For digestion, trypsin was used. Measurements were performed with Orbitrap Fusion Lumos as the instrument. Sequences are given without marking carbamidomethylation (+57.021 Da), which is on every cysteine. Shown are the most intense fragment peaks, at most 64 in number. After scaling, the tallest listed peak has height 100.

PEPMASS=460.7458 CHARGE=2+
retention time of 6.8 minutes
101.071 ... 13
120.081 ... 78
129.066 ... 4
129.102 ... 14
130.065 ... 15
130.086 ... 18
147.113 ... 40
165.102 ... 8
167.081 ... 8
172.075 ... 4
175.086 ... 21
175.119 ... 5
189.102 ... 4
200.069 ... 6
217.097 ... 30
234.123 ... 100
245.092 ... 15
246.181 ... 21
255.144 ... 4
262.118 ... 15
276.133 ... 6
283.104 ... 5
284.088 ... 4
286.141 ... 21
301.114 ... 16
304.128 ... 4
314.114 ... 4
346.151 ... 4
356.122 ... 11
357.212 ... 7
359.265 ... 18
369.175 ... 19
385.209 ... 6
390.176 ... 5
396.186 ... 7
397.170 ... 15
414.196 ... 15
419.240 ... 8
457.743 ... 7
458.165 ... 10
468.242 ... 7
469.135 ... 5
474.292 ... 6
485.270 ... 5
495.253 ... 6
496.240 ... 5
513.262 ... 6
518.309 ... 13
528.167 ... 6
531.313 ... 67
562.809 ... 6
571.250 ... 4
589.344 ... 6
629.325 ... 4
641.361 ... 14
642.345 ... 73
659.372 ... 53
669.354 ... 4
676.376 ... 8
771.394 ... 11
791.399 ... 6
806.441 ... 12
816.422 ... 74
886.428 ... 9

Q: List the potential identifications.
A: NFQGDLVK
Confidence: almost certain, 99%

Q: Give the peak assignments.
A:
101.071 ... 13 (immonium Q)
120.081 ... 78 (immonium F)
129.066 ... 4 (?)
129.102 ... 14 (y1-H2O)
130.065 ... 15 (?)
130.086 ... 18 (y1-NH3)
147.113 ... 40 (y1)
165.102 ... 8 (?)
167.081 ... 8 (?)
172.075 ... 4 (?)
175.086 ... 21 (?)
175.119 ... 5 (?)
189.102 ... 4 (?)
200.069 ... 6 (?)
217.097 ... 30 (?)
234.123 ... 100 (a2)
245.092 ... 15 (b2-NH3)
246.181 ... 21 (y2)
255.144 ... 4 (?)
262.118 ... 15 (b2)
276.133 ... 6 (internal FQ)
283.104 ... 5 (?)
284.088 ... 4 (?)
286.141 ... 21 (internal GDL)
301.114 ... 16 (internal QGD)
304.128 ... 4 (?)
314.114 ... 4 (?)
346.151 ... 4 (?)
356.122 ... 11 (?)
357.212 ... 7 (?)
359.265 ... 18 (y3)
369.175 ... 19 (?)
385.209 ... 6 (internal GDLV)
390.176 ... 5 (b3)
396.186 ... 7 (?)
397.170 ... 15 (?)
414.196 ... 15 (internal QGDL)
419.240 ... 8 (?)
457.743 ... 7 (?)
458.165 ... 10 (?)
468.242 ... 7 (?)
469.135 ... 5 (?)
474.292 ... 6 (y4)
485.270 ... 5 (?)
495.253 ... 6 (?)
496.240 ... 5 (?)
513.262 ... 6 (?)
518.309 ... 13 (?)
528.167 ... 6 (?)
531.313 ... 67 (y5)
562.809 ... 6 (?)
571.250 ... 4 (?)
589.344 ... 6 (?)
629.325 ... 4 (?)
641.361 ... 14 (y6-H2O)
642.345 ... 73 (y6-NH3)
659.372 ... 53 (y6)
669.354 ... 4 (?)
676.376 ... 8 (?)
771.394 ... 11 (?)
791.399 ... 6 (?)
806.441 ... 12 (y7)
816.422 ... 74 (?)
886.428 ... 9 (?)

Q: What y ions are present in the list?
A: y1, y2, y3, y4, y5, y6 and y7.